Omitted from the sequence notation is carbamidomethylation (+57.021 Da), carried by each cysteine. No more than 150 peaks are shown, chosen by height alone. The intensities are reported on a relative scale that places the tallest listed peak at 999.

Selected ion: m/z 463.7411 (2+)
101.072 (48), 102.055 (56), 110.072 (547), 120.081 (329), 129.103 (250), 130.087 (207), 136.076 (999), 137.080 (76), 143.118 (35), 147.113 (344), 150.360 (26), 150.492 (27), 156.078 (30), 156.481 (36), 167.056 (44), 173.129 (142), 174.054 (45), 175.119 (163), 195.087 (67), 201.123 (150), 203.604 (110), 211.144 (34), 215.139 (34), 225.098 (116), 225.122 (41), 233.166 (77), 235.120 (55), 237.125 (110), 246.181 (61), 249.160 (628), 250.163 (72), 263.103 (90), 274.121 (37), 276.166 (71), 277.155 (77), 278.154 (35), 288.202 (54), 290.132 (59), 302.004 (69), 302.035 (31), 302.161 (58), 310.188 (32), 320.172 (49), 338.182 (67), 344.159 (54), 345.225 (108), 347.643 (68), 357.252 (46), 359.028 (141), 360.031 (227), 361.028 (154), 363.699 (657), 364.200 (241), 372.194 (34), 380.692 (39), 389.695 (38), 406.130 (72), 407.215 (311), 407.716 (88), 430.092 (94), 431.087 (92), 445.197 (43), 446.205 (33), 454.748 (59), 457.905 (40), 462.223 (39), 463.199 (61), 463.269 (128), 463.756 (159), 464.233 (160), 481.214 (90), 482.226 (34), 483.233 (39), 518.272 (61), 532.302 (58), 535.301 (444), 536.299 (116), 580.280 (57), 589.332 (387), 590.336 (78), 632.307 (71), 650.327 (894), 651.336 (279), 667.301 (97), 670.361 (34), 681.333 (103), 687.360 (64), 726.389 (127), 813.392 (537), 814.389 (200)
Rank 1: LYDW(+3.99)GLR (0.90)
Mods: oxidation to kynurenine on W4; Formula: C43H63N11O12; Calculated monoisotopic mass: 925.4658 Da; Mass error: +2.0 ppm; Bonds covered: 6 of 6; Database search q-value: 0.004; Protein's organism: Homo sapiens; Measured neutral mass: 925.468 Da
Fragment ions: y1 (175.119) | y2 (288.202) | y3 (345.225) | y4 (535.301) | y5 (650.327) | y6 (813.392) | b2 (277.155) | y4-NH3 (518.272) | a2 (249.160) | imm(Y) (136.076) | imm(Y) isotope (137.080) | a2 isotope (250.163) | y4 isotope (536.299) | y5 isotope (651.336) | y6 isotope (814.389)

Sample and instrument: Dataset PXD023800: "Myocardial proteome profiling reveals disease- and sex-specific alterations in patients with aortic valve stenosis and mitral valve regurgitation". Organism(s): Homo sapiens. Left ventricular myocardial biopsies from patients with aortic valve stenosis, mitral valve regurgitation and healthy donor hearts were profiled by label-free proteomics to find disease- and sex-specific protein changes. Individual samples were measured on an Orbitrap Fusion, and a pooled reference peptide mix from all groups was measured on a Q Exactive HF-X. The proteins had been digested by trypsin. MS/MS fragmentation: HCD.